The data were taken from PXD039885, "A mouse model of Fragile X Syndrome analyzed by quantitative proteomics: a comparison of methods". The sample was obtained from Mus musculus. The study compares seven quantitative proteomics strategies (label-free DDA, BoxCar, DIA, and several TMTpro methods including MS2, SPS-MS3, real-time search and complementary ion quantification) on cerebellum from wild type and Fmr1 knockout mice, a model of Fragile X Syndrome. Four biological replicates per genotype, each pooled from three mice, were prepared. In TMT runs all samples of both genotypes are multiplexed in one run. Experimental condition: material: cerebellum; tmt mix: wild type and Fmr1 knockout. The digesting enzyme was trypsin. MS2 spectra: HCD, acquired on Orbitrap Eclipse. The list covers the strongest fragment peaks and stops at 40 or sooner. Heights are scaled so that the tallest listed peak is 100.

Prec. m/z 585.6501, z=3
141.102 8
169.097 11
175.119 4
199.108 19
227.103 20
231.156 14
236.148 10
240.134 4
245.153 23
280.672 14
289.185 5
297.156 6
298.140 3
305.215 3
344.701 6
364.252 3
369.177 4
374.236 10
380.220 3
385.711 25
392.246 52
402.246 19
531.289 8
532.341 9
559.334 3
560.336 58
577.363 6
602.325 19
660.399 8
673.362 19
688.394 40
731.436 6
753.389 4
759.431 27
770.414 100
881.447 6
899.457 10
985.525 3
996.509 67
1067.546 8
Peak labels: 175.119 -> y1, 402.246 -> y4, 531.289 -> y5, 602.325 -> y6, 673.362 -> y7, 770.414 -> y8, 385.711 -> y8(2+), 899.457 -> y9, 996.509 -> y10, 1067.546 -> y11, 392.246 -> b1, 560.336 -> b3, 688.394 -> b4, 759.431 -> b5, 985.525 -> b7, 753.389 -> y8-NH3, 881.447 -> y9-H2O, 364.252 -> a1, 532.341 -> a3, 660.399 -> a4, 731.436 -> a5, 141.102 -> int. PA-CO, 169.097 -> int. PA, 199.108 -> int. PE-CO, 227.103 -> int. PE, 240.134 -> int. PAA, 297.156 -> int. PAQ, 298.140 -> int. APE, 369.177 -> int. EPAA, 305.215 -> tag ion
Candidates:
- [TMTpro]-SPAQAPEPAAEGLGR: 0.99
Elemental formula: C69[13C]7H124N20[15N]2O25
Calculated mass: 1753.9284 Da
Bond coverage: 11 of 14
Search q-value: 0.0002
Protein: Apical junction component 1 homolog (Ajm1, A2AJA9)
Protein positions: 593-607
Organism: Mus musculus